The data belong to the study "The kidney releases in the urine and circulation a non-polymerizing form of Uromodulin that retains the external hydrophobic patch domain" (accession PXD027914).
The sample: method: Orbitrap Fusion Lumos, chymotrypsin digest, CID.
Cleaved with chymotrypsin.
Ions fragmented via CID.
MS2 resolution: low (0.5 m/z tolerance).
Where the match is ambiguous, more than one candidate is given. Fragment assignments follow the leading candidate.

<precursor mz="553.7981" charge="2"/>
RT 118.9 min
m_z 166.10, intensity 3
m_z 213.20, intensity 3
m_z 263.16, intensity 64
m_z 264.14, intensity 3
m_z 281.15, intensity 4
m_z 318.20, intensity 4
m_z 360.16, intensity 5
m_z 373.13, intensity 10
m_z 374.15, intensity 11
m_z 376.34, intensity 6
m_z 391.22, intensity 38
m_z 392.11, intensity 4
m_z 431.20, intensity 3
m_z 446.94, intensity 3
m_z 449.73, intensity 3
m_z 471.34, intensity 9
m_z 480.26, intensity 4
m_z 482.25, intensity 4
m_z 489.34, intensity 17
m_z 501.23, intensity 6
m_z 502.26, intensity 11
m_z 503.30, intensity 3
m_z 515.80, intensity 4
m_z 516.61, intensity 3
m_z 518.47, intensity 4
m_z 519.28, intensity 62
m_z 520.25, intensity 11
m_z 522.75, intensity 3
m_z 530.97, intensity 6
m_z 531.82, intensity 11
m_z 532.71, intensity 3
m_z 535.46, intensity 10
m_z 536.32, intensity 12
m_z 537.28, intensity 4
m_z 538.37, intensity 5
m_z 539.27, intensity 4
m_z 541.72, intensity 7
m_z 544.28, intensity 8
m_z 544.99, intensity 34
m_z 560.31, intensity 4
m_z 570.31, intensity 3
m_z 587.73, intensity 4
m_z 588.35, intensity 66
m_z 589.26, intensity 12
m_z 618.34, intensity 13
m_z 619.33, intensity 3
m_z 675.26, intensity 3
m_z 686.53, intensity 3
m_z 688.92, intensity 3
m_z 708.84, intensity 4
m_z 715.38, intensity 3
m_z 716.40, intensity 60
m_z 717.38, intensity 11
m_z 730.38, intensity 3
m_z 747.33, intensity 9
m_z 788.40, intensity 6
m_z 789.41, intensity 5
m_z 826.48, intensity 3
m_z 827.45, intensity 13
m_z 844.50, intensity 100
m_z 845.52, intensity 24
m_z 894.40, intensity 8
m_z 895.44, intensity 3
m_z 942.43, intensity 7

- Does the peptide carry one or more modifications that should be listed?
  No.

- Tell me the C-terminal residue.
  Phenylalanine, written F.

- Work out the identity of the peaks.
  y_1 +F 166.10, y_2 +P 263.16, y_3 +Q 391.22, y_4 +Q 519.28, y_5 +V 618.34, y_6 +E 747.33, y_7 +F 894.40, b_2 +LV 213.20, b_3 +F 360.16, b_4 +E 489.34, b_5 +V 588.35, b_6 +Q 716.40, b_7 +Q 844.50, y_3-18 373.13, y_3-17 374.15, y_4-18 501.23, y_4-17 502.26, y_6-17 730.38, b_4-18 471.34, b_5-18 570.31, b_7-18 826.48, b_7-17 827.45, prec-18(2+) 544.99, y_3 M+1 392.11, y_4-17 M+1 503.30, y_4 M+1 520.25, b_5 M+1 589.26, y_5 M+1 619.33, b_6 M+1 717.38, b_7 M+1 845.52, y_7 M+1 895.44

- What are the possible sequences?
  LVFEVQQPF, 0.99

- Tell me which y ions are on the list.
  y1, y2, y3, y4, y5, y6 and y7.